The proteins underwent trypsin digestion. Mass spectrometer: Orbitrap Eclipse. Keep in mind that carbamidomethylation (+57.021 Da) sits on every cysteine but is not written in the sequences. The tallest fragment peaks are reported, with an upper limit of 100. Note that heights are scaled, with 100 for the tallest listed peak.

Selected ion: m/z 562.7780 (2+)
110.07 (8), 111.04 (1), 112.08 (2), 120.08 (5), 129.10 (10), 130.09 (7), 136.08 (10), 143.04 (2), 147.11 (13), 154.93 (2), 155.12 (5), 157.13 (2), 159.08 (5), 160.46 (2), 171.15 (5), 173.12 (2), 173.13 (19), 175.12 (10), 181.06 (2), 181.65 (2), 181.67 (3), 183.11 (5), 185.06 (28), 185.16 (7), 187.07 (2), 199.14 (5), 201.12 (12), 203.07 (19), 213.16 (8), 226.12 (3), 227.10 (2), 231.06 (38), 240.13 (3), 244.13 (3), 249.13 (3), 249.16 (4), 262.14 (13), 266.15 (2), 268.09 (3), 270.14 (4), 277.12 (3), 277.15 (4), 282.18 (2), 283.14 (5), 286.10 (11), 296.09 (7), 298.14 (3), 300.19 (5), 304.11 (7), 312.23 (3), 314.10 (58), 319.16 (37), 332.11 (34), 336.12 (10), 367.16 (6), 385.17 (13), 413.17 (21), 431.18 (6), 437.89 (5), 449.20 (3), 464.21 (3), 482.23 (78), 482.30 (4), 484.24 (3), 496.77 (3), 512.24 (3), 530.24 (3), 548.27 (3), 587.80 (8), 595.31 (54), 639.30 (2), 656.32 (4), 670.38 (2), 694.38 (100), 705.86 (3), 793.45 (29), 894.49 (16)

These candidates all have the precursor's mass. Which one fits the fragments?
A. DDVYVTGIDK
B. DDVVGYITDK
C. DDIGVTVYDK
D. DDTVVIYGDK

Option D: DDTVVIYGDK. Compare the matched b and y ions: 4 for A, 4 for B, 4 for C and 12 for D.

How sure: 0.99
Ions assigned: y1-H2O 129.10 | y1-NH3 130.09 | immonium Y 136.08 | y1 147.11 | internal VV-CO 171.15 | internal TV-CO 173.13 | internal TV-H2O 183.11 | internal VI-CO 185.16 | internal VV 199.14 | internal TV 201.12 | a2 203.07 | internal VI 213.16 | b2 231.06 | y2-H2O 244.13 | internal IY-CO 249.16 | y2 262.14 | internal IY 277.15 | internal TVV-H2O 282.18 | internal TVV 300.19 | a3 304.11 | internal VVI 312.23 | b3-H2O 314.10 | y3 319.16 | b3 332.11 | internal YGD 336.12 | b4-H2O 413.17 | b4 431.18 | internal IYGD 449.20 | y4-H2O 464.21 | y4 482.23 | b5-H2O 512.24 | b5 530.24 | y5 595.31 | y6 694.38 | y7 793.45 | y8 894.49